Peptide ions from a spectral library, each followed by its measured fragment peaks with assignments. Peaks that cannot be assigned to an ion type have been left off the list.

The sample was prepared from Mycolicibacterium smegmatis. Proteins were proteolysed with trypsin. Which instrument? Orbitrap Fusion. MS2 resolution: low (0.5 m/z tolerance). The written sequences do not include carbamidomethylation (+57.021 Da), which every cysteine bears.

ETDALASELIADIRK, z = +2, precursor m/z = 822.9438
129.1, 272 (y1-18)
203.1, 208 (a2)
213.2, 356 (b2-18)
328.2, 480 (b3-18)
346.1, 399 (b3)
399.2, 669 (b4-18)
400.2, 216 (b4-18 13C)
416.3, 1000 (y3)
502.2, 233 (a5)
530.2, 204 (b5)
531.3, 359 (y4)
532.4, 147 (y4 13C)
601.3, 158 (b6)
602.4, 266 (y5)
615.1, 157 (y11^2)
715.4, 262 (y6)
828.5, 365 (y7)
829.5, 194 (y7 13C)
957.6, 233 (y8)
1044.6, 775 (y9)
1045.6, 446 (y9 13C)
1115.6, 823 (y10)
1116.6, 736 (y10 13C)
1228.7, 293 (y11)
1229.7, 242 (y11 13C)
Match probability: 99%

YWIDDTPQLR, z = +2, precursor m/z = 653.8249
157.1, 152 (y1-18)
159.1, 310 (imm(W))
175.2, 294 (y1)
288.2, 119 (y2)
322.2, 1000 (a2)
350.1, 663 (b2)
351.1, 156 (b2 13C)
435.3, 151 (a3)
496.3, 190 (y4-17)
513.4, 293 (y4)
614.4, 480 (y5)
615.3, 211 (y5 13C)
729.4, 293 (y6)
730.3, 141 (y6 13C)
826.5, 259 (y7-18)
844.4, 646 (y7)
845.4, 422 (y7 13C)
957.5, 971 (y8)
Match probability: 99%

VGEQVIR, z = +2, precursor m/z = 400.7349
129.1, 265 (a2)
157.1, 250 (b2)
175.2, 510 (y1)
271.2, 136 (y2-17)
288.2, 171 (y2)
387.3, 193 (y3)
388.1, 46 (y3 13C)
414.1, 80 (b4)
497.3, 46 (y4-18)
515.3, 378 (y4)
516.3, 57 (y4 13C)
644.4, 193 (y5)
645.4, 70 (y5 13C)
683.3, 55 (y6-18)
701.4, 1000 (y6)
702.4, 294 (y6 13C)
Match probability: 99%

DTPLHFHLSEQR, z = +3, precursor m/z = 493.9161
158.1, 89 (y1-17)
175.1, 283 (y1)
189.1, 796 (a2)
199.2, 95 (b2-18)
217.1, 178 (b2)
285.2, 376 (y2-18)
303.0, 616 (y2)
316.8, 142 (y5^2)
422.1, 318 (y10^3)
432.2, 105 (y3)
458.8, 182 (y7^2)
472.4, 105 (b8-18^2)
519.3, 693 (y4)
520.3, 155 (y4 13C)
527.5, 881 (y8^2)
584.1, 369 (y9^2)
589.2, 65 (b10^2)
632.4, 1000 (y5 or y10^2)
769.5, 609 (y6)
770.4, 310 (y6 13C)
916.5, 515 (y7)
917.4, 251 (y7 13C)
1053.5, 121 (y8)
Match probability: 99%

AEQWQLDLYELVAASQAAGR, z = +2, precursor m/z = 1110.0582
159.1, 613 (imm(W))
173.1, 239 (a2)
175.1, 483 (y1)
183.1, 194 (b2-18)
201.1, 580 (b2)
215.2, 168 (y2-17)
232.1, 246 (y2)
286.1, 313 (y3-17)
329.2, 755 (b3)
374.2, 251 (y4)
487.2, 254 (a4)
515.3, 277 (b4)
571.3, 176 (y6-18)
572.3, 206 (y6-17)
589.3, 573 (y6)
590.3, 198 (y6 13C)
626.4, 192 (b5-17)
643.3, 221 (b5)
660.5, 430 (y7)
661.3, 176 (y7 13C)
731.4, 1000 (y8)
732.3, 500 (y8 13C)
756.3, 179 (b6)
830.4, 625 (y9)
831.4, 275 (y9 13C)
871.5, 192 (b7)
943.7, 557 (y10)
944.6, 330 (y10 13C)
1072.6, 544 (y11)
1073.5, 314 (y11 13C)
1235.7, 485 (y12)
1348.7, 221 (y13)
Match probability: 99%

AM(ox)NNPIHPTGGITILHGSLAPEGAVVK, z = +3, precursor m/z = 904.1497
129.1, 372 (y1-18)
147.2, 542 (y1)
219.1, 148 (b2)
228.2, 204 (y2-18)
246.2, 385 (y2)
327.2, 149 (y3-18)
345.3, 290 (y3)
447.2, 235 (b4)
473.3, 174 (y5)
525.3, 315 (b10^2)
583.0, 1000 (y12^2)
699.4, 609 (y7)
770.4, 206 (y8)
883.5, 665 (y9)
959.3, 887 (y20^2)
970.6, 270 (y10)
1006.8, 756 (b20^2)
1018.8, 218 (y21-18^2)
1027.7, 767 (y11 or y21^2)
1084.6, 163 (y22^2)
1119.8, 151 (b22^2)
1133.1, 834 (y23^2)
1164.7, 215 (y12)
1183.6, 163 (b24^2)
Match probability: 99%